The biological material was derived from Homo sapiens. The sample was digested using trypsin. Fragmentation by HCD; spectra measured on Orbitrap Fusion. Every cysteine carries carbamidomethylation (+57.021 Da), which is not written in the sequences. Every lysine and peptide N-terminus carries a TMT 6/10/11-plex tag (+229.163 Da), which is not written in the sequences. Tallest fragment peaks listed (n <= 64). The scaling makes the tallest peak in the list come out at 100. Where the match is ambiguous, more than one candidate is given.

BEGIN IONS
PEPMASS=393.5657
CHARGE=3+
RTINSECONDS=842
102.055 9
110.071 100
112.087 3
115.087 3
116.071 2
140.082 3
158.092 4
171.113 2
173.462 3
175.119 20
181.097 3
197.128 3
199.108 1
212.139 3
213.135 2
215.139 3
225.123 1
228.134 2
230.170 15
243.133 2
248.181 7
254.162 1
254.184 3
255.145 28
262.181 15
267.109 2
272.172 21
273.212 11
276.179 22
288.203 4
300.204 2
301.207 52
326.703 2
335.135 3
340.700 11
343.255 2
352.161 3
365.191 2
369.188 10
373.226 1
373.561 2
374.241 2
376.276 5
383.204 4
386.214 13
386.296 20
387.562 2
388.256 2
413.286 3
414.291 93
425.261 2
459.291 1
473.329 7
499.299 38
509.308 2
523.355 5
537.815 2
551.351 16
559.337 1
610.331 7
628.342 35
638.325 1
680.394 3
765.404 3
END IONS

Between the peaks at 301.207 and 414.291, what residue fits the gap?
Observed 113.084, residue mass 113.084, matched to leucine or isoleucine (L/I).

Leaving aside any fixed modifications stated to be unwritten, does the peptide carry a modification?
No modifications to list.

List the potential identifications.
ALHELNPR (very high)

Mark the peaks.
110.071: immonium H, 414.291: b2, 301.207: b1, 499.299: y4, 628.342: y5, 255.145: y2-NH3, 276.179: b3²⁺, 272.172: y2, 175.119: y1, 386.296: a2, 551.351: b3, 230.170: whole tag, 386.214: y3, 273.212: a1, 340.700: b4²⁺, 369.188: y3-NH3, 102.055: immonium E, 610.331: y5-H2O, 523.355: a3, 158.092: y1-NH3, 383.204: y6²⁺, 765.404: y6, 215.139: internal-EL-CO, 112.087: immonium R-NH3, 680.394: b4, 387.562: parent-H2O³⁺, 267.109: internal-HE, 228.134: internal-LN, 243.133: internal-EL, 254.162: y2-H2O, 225.123: internal-EL-H2O

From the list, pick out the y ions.
y1, y2, y3, y4, y5 and y6.

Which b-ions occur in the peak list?
b1, b2, b3 and b4.

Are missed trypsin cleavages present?
There are none.

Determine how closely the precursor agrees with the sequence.
Theoretical m/z 393.5663; mass error -1.5 ppm.